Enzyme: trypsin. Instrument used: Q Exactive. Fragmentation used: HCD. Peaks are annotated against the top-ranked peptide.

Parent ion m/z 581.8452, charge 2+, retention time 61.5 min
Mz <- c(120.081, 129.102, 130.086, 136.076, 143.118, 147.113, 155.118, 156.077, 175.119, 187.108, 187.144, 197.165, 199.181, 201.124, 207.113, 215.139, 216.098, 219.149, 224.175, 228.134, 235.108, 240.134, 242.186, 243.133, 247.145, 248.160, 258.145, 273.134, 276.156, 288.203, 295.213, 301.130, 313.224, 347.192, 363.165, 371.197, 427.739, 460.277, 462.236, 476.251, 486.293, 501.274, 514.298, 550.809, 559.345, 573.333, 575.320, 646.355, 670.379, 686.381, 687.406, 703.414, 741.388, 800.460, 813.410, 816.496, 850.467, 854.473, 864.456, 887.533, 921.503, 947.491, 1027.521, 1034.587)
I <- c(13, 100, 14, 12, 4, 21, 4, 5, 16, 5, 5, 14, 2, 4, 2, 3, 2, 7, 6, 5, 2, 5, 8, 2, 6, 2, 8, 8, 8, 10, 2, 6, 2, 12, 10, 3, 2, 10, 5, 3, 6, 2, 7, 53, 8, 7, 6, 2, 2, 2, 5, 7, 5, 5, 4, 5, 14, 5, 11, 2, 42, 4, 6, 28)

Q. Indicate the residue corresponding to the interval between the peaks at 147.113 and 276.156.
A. Delta = 129.043; match: glutamate (E) (residue mass 129.043).

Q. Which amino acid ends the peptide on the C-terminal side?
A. The residue is lysine (K).

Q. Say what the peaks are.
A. [(147.113, "y1"), (276.156, "y2"), (347.192, "y3"), (460.277, "y4"), (559.345, "y5"), (687.406, "y6"), (850.467, "y7"), (921.503, "y8"), (1034.587, "y9"), (242.186, "b2"), (313.224, "b3"), (703.414, "b6"), (816.496, "b7"), (887.533, "b8"), (129.102, "y1-H2O"), (130.086, "y1-NH3"), (258.145, "y2-H2O"), (670.379, "y6-NH3"), (224.175, "b2-H2O"), (295.213, "b3-H2O"), (686.381, "b6-NH3"), (573.333, "precursor-NH3++"), (363.165, "int. AYQ"), (462.236, "int. AYQV"), (476.251, "int. LAYQ"), (136.076, "Y immonium")]

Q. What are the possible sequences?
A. KLAYQVLAEK (confidence 99%)

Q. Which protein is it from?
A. Condensin complex subunit 3 (NCAPG, Q9BPX3), residues 226 to 235.

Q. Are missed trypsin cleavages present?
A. The number of missed sites is 1: after K1.

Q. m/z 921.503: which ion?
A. At m/z 921.503: y8, corresponding to the last 8 residues (AYQVLAEK), charge 1+.

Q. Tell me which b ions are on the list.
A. b2, b3, b6, b7 and b8.